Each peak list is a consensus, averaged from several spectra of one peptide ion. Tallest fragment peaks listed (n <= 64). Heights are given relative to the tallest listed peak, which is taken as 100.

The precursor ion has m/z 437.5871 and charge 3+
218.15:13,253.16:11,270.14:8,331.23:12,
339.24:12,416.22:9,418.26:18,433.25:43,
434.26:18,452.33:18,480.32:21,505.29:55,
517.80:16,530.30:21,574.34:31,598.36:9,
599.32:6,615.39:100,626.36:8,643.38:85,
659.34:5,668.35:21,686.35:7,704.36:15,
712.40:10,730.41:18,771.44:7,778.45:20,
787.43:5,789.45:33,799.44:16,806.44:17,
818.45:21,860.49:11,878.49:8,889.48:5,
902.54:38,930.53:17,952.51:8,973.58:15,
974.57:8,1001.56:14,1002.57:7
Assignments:
| m/z | ion |
|---|---|
| 218.15 | y(2) |
| 331.23 | y(3) |
| 418.26 | y(4) |
| 505.29 | y(5) |
| 668.35 | y(6) |
| 878.49 | y(8) |
| 517.80 | y(9)++ |
| 574.34 | y(10)++ |
| 433.25 | b(3) |
| 530.30 | b(4) |
| 643.38 | b(5) |
| 806.44 | b(6) |
| 416.22 | b(3)-NH3 |
| 626.36 | b(5)-NH3 |
| 615.39 | a(5) |
| 778.45 | a(6) |
| 480.32 | LRPL internal |
| 434.26 | b(3) 13C |
Peptide call: YLRPLYSSLAK
Estimated confidence: firm
Modifications: none
Elemental formula: C62H99N15O16
Theoretical neutral mass: 1309.7394 Da
Explained intensity: 61%
Backbone bonds with an ion: 9 of 10
Residues whose order the peaks leave open: A10-K11

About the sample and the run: Sample organism: Zea mays. Which fragmentation method? CID.